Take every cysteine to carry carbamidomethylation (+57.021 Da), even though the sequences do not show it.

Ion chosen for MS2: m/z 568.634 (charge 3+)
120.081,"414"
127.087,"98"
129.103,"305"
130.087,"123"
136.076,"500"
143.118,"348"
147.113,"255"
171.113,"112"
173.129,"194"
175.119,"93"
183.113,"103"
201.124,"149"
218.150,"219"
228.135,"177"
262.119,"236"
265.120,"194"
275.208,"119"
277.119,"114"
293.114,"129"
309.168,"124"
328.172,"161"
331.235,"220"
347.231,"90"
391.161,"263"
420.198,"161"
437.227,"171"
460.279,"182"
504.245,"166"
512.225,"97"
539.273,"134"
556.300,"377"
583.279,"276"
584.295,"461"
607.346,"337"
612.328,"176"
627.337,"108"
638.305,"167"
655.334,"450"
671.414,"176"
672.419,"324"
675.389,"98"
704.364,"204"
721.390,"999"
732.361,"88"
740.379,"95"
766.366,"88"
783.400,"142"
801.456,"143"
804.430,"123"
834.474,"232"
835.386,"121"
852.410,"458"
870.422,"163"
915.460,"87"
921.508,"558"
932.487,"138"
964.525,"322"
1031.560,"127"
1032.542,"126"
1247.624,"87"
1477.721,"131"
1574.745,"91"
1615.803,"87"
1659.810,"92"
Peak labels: 147.113 y1 +K | 218.150 y2 +A | 331.235 y3 +I | 460.279 y4 +E | 607.346 y5 +F | 721.390 y6 +N | 834.474 y7 +L | 921.508 y8 +S | 309.168 b2 +K[Carbamyl]H | 437.227 b3 +Q | 584.295 b4 +F | 655.334 b5 +A | 328.172 b5²⁺ | 870.422 b7 +QS | 129.103 y1-H2O | 130.087 y1-NH3 | 201.124 y2-NH3 | 704.364 y6-NH3 | 1031.560 y9-H2O | 1032.542 y9-NH3 | 420.198 b3-NH3 | 638.305 b5-NH3 | 766.366 b6-NH3 | 852.410 b7-H2O | 556.300 a4 | 627.337 a5 | 228.135 int LN | 262.119 int NF | 277.119 int FE | 391.161 int NFE | 504.245 int LNFE | 120.081 imm. F
Best match: K[Carbamyl]HQFAQSLNFEIAK, high, 85%; or something else, very low, 15%
Modifications: carbamylation on K1
Calculated monoisotopic mass: 1702.8791 Da
Bonds covered: 12 of 13
Neutral mass: 1702.880 Da
Residues whose order the peaks leave open: K1-H2

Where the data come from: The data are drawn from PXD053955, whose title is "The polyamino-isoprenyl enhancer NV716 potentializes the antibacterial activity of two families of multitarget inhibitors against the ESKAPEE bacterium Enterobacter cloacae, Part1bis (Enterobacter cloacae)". The sample comes from Enterobacter cloacae. Sample details: strain: ATCC 23355; material: cell lysate; extract: streptavidin enrichment of click-labelled proteins. Cleavage enzyme: trypsin. The spectra were recorded on Q Exactive Plus. The peak lists were processed by MaxQuant, which moves fragments of known charge to their 1+ m/z.